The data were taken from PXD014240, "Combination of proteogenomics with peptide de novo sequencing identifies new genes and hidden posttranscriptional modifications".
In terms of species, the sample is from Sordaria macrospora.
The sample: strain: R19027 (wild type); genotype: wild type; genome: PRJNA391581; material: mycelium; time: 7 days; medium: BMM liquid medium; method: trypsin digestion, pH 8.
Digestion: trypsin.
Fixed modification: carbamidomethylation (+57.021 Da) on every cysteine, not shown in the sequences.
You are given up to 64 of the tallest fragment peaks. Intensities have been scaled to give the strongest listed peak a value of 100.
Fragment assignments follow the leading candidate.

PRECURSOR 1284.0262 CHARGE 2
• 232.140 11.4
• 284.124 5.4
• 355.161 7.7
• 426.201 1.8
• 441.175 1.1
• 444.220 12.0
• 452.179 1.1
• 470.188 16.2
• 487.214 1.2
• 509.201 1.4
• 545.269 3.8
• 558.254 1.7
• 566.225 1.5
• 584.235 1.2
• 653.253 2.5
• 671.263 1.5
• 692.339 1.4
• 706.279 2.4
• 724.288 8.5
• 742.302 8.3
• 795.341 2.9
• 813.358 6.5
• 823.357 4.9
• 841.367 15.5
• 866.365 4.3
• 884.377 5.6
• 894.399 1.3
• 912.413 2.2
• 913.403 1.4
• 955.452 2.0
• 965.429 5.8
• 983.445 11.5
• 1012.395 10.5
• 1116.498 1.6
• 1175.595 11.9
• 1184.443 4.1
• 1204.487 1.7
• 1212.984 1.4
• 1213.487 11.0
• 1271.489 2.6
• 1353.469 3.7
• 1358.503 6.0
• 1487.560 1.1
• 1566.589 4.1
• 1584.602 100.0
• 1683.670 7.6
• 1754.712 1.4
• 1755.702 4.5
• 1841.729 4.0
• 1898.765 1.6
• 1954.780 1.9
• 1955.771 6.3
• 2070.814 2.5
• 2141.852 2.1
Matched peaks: [(232.140, "y2+ +GR"), (444.220, "y4+ +PD"), (545.269, "y5+ +T"), (692.339, "y6+ +F"), (1012.395, "y8+ +CC"), (1184.443, "y10+ +GD"), (1271.489, "y11+ +S"), (1358.503, "y12+ +S"), (1487.560, "y13+ +E"), (1584.602, "y14+ +P"), (1683.670, "y15+ +V"), (1754.712, "y16+ +A"), (1841.729, "y17+ +S"), (1898.765, "y18+ +G"), (1955.771, "y19+ +G"), (2070.814, "y20+ +D"), (2141.852, "y21+ +A"), (1212.984, "y24++ +PGE"), (426.201, "b5+"), (884.377, "b11+"), (983.445, "b12+ +V"), (1566.589, "y14-H2O+"), (1204.487, "y24-NH3++"), (795.341, "b10-H2O+"), (866.365, "b11-H2O+"), (965.429, "b12-H2O+"), (955.452, "a12+"), (284.124, "internal PGE"), (355.161, "internal APGE"), (470.188, "internal PGEAD")]
Best candidate: AAPGEADGGSAVPESSGDCCFTPDGR
Estimated confidence: near certain, 99%
PTMs: only the fixed ones
Theoretical neutral mass: 2566.0336 Da
Mass error: +1.6 ppm
Cleavages seen: 18 of 25
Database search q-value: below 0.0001
Taxon: Sordaria macrospora
Neutral mass: 2566.038 Da
Residues whose order the peaks leave open: P3-E5, G17-D18, P23-D24, G25-R26